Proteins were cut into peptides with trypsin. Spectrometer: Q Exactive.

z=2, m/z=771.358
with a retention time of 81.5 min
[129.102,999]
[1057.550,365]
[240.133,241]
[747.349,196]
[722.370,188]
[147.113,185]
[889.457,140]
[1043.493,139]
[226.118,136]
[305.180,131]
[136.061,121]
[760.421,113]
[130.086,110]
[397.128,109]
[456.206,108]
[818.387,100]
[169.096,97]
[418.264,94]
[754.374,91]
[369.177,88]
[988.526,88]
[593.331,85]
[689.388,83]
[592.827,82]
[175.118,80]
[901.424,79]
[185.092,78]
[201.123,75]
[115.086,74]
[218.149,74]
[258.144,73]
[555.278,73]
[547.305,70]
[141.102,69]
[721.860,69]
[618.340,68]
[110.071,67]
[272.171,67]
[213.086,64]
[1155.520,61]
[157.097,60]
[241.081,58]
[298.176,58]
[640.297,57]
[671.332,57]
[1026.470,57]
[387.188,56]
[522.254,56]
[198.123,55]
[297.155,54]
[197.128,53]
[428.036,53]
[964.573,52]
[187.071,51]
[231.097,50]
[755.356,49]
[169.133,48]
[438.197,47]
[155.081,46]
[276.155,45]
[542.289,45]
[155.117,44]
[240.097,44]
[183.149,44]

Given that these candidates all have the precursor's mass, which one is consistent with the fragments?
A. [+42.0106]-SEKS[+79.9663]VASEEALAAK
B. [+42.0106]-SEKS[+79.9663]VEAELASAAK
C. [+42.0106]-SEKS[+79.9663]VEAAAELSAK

Candidate C. Series b and y, matched ions: 6 for A, 8 for B and 12 for C.

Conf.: 99%
Ion assignments: 129.102: y1-H2O | 130.086: y1-NH3 | 147.113: y1 | 201.123: y2-NH3 | 218.149: y2 | 231.097: a2 | 241.081: b2-H2O | 305.180: y3 | 369.177: b3-H2O | 387.188: b3 | 418.264: y4 | 456.206: b4-H3PO4 | 547.305: y5 | 555.278: b5-H3PO4 | 593.331: y12-H3PO4++ | 618.340: y6 | 689.388: y7 | 722.370: parent-H3PO4++ | 755.356: b7-H3PO4 | 760.421: y8 | 889.457: y9 | 988.526: y10 | 1026.470: b10-H3PO4 | 1057.550: y11-H3PO4 | 1155.520: y11